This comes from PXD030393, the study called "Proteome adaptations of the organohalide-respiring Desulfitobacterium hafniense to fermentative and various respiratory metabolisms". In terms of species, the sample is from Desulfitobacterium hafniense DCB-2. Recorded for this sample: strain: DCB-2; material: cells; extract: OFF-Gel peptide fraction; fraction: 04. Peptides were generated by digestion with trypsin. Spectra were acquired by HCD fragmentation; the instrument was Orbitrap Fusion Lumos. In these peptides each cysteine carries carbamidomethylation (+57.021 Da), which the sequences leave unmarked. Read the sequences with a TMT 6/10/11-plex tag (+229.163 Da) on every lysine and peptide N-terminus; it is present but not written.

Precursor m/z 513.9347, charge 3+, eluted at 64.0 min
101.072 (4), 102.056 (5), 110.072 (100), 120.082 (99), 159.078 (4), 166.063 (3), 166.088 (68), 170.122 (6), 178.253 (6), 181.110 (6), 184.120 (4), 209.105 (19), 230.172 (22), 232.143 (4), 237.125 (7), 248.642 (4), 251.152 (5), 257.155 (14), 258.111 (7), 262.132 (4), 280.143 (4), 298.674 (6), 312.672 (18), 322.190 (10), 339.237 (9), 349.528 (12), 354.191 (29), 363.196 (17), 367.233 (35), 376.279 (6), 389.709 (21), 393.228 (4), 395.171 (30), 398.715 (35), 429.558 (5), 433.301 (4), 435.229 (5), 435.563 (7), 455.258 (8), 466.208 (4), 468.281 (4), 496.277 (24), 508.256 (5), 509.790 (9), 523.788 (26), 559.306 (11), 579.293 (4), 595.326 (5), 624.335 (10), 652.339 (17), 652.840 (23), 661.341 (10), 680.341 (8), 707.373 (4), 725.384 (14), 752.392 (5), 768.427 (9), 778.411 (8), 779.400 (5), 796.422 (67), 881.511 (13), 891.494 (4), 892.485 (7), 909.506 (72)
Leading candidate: HEQTAIHAADAF 0.99
PTMs: only the fixed ones
Molecular formula: C65[13C]4H103N18[15N]O21
Calculated mass: 1538.7680 Da
Explained intensity: 87%
Cleavages seen: 10 of 11
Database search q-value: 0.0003
Taxon: Desulfitobacterium hafniense
Observed mass: 1538.782 Da
Peak identities: 110.072 = H immonium, 120.082 = F immonium, 909.506 = b_6+, 166.088 = y_1+, 796.422 = b_5+, 367.233 = b_1+, 398.715 = b_5++, 395.171 = int(HAAD), 354.191 = b_4-H2O++, 523.788 = b_7++, 496.277 = b_2+, 652.840 = b_10++ isotope, 230.172 = intact tag, 389.709 = b_5-H2O++, 209.105 = int(HA), 312.672 = b_3++, 363.196 = b_4++, 652.339 = b_10++, 725.384 = b_4+, 881.511 = a_6+, 559.306 = b_8++, 322.190 = int(AIH), 624.335 = b_3+, 768.427 = a_5+, 339.237 = a_1+, 455.258 = b_6++, 778.411 = b_5-H2O+, 258.111 = int(EQ), 892.485 = b_6-NH3+, 237.125 = y_2+, 181.110 = int(HA-CO), 508.256 = p-NH3+++, 251.152 = int(IH), 102.056 = E immonium, 779.400 = b_5-NH3+, 280.143 = int(HAA), 891.494 = b_6-H2O+, 468.281 = a_2+, 248.642 = b_2++, 101.072 = Q immonium, 184.120 = b_1++, 393.228 = int(AIHA), 707.373 = b_4-H2O+